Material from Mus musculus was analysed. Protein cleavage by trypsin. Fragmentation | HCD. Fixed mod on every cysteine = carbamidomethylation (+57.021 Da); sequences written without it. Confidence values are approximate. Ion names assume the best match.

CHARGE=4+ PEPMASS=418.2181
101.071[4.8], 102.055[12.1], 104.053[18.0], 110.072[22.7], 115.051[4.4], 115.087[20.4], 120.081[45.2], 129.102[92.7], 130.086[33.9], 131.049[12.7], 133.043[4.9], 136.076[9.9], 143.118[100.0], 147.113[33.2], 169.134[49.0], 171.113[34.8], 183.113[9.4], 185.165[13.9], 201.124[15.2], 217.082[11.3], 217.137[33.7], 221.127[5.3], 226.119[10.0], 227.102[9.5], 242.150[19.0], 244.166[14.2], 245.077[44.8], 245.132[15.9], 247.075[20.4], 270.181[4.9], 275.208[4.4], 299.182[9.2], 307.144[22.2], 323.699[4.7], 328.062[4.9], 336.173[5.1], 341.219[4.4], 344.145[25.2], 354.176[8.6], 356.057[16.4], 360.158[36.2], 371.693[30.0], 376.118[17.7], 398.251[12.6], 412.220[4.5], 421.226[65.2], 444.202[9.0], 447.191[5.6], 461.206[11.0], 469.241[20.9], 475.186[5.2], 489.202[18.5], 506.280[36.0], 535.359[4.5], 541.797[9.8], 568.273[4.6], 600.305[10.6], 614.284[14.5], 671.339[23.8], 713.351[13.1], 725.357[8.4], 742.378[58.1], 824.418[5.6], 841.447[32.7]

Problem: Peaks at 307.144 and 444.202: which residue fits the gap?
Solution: The spacing of 137.058 matches histidine (H), whose residue mass is 137.059.

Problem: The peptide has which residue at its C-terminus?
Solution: K (lysine).

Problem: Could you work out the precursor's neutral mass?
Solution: Mass (neutral) 1668.843 Da, computed as (m/z − 1.00728) × 4.

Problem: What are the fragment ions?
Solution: 147.113 y1, 307.144 y2, 444.202 y3, 600.305 y4, 671.339 y5, 336.173 y5++, 742.378 y6, 371.693 y6++, 841.447 y7, 421.226 y7++, 506.280 y9++, 541.797 y10++, 245.132 b2, 360.158 b3, 489.202 b4, 129.102 y1-H2O, 130.086 y1-NH3, 725.357 y6-NH3, 824.418 y7-NH3, 217.137 a2, 461.206 a4, 143.118 internal VA-CO, 171.113 internal VA, 217.082 internal DE-CO, 242.150 internal AGI, 245.077 internal DE, 247.075 internal MD, 270.181 internal GIV, 299.182 internal AAR, 341.219 internal VAGI, 344.145 internal DEV, 376.118 internal MDE, 398.251 internal VAAR, 475.186 internal MDEV, 102.055 E immonium, 104.053 M immonium, 110.072 H immonium, 133.043 C(cam) immonium

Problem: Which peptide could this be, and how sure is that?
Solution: LMDEVAGIVAARHCK [0.99]

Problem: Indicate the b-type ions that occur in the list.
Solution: b2, b3 and b4.

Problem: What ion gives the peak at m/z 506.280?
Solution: m/z: 506.280 | Ion: y9++ | Description: the last 9 residues (GIVAARHCK), charge 2+

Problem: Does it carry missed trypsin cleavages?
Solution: 1 skipped, after R12.